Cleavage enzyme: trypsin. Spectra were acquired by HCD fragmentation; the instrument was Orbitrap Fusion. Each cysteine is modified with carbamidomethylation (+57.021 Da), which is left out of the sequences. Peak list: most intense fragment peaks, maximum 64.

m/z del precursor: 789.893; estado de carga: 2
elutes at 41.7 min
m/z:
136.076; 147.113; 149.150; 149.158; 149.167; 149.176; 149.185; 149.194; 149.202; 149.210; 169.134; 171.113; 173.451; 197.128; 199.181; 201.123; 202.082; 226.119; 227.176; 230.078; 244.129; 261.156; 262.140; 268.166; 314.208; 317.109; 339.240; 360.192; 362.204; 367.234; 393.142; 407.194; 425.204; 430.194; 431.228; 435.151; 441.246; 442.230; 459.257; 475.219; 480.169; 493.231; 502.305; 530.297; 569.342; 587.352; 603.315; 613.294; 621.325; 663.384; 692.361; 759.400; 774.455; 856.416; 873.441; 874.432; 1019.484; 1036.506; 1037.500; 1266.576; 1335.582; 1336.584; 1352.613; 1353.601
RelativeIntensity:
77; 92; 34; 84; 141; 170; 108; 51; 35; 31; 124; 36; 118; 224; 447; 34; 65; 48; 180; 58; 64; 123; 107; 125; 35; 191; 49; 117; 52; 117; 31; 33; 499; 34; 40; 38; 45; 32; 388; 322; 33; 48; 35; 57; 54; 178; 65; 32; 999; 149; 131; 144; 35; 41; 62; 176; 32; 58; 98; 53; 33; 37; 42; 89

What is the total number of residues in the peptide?
A total of 14 residues.

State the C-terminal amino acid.
It is lysine (K).

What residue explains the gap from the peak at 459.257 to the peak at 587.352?
A residue mass of 128.095, that of lysine (K), matches the observed gap of 128.095.

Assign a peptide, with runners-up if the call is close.
LLSNDYNGDKPTNK
P(correct): 0.99

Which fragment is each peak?
y1 = 147.113, y2 = 261.156, y3 = 362.204, y4 = 459.257, y5 = 587.352, y7 = 759.400, y8 = 873.441, y9 = 1036.506, y12 = 1352.613, b2 = 227.176, b3 = 314.208, y2-NH3 = 244.129, y4-H2O = 441.246, y4-NH3 = 442.230, y5-H2O = 569.342, y8-NH3 = 856.416, y9-NH3 = 1019.484, y12-NH3 = 1335.582, a2 = 199.181, internal SND = 317.109, internal NDY = 393.142, internal LSND = 430.194, internal SNDY = 480.169, Imm-Y = 136.076, y12-NH3+i = 1336.584

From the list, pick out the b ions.
b2 and b3.

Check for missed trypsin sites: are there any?
Missed sites: 0.

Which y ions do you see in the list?
y1, y2, y3, y4, y5, y7, y8, y9 and y12.